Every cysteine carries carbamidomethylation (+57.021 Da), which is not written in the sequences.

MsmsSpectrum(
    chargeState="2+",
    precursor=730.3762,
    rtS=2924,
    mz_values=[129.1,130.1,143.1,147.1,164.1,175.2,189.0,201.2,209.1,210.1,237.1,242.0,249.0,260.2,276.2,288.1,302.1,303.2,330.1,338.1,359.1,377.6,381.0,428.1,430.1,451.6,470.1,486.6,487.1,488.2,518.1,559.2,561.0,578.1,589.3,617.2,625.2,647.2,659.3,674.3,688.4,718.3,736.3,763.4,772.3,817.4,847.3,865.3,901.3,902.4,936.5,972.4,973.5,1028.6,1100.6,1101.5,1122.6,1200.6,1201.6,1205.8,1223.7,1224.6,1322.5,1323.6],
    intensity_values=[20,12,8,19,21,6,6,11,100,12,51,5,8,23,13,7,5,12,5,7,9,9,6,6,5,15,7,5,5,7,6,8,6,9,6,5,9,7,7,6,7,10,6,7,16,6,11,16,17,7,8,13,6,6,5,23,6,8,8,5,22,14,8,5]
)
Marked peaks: 175.2 = y1, 288.1 = y2, 359.1 = y3, 488.2 = y4, 688.4 = y6, 817.4 = y7, 659.3 = y12++, 143.1 = b2, 772.3 = b8, 972.4 = b10, 1101.5 = b11, 470.1 = y4-H2O, 625.2 = b7-H2O, 973.5 = b10 M+1
Putative peptide: AASARQ[+0.9840]GESLEALR (85%)
Modifications: deamidation on Q6; Bond coverage: 7 of 13; Order not shown by the fragments: S3-G7, S9-L10

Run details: Digest: trypsin. How were the ions fragmented? By HCD. Fragment m/z values are accurate only to about 0.5.